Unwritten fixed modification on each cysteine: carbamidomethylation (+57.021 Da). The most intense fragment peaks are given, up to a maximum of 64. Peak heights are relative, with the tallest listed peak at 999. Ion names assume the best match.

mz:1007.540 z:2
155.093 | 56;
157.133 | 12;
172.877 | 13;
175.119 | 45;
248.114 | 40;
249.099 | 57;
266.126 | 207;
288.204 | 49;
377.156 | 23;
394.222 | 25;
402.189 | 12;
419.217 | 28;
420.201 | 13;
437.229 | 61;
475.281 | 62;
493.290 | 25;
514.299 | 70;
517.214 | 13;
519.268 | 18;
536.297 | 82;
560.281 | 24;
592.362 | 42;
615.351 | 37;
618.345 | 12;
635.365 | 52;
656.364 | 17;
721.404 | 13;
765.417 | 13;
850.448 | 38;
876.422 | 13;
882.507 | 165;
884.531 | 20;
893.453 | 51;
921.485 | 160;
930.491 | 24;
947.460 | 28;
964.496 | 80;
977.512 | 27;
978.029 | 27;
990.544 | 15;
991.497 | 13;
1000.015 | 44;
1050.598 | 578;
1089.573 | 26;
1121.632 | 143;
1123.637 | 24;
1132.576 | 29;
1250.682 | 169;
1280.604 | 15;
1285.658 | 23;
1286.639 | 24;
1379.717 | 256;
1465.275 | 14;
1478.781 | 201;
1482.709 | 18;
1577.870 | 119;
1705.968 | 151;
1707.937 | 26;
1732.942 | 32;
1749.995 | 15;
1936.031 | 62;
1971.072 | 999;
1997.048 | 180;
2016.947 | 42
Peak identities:
y1+	175.12
y2+	288.20
y4+	514.30
y5+	615.35
y8+	882.51
y10+	1050.60
y11+	1121.63
y12+	1250.68
y13+	1379.72
y14+	1478.78
y15+	1577.87
b2+	266.13
b3+	437.23
b4+	536.30
b5+	635.37
b7+	893.45
b8+	964.50
b10+	1132.58
b12+	1286.64
y17-NH3++	930.49
b2-H2O+	248.11
b2-NH3+	249.10
b3-H2O+	419.22
b3-NH3+	420.20
b4-NH3+	519.27
b5-NH3+	618.35
b7-NH3+	876.42
b8-NH3+	947.46
Possible sequences: {"HQK(+43.01)VVEEAPAPGITPELR": "90%"}
Mods: carbamylation on K3
Elemental formula: C88H144N26O28
Theoretical neutral mass: 2013.0643 Da
Backbone bonds with an ion: 13 of 17
Precursor neutral mass: 2013.065 Da
Order not fixed by the main ion series: H1-Q2, P9-A10, P11-G12, P15-E16

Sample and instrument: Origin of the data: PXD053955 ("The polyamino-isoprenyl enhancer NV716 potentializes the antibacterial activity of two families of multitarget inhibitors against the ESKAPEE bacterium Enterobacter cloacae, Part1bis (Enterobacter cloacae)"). The sample is from Enterobacter cloacae. Sample conditions: strain: ATCC 23355; material: cell lysate; extract: streptavidin enrichment of click-labelled proteins. Digested with trypsin. These spectra were measured on Q Exactive Plus. Fragments with a clear isotope pattern were recalculated as singly charged ions.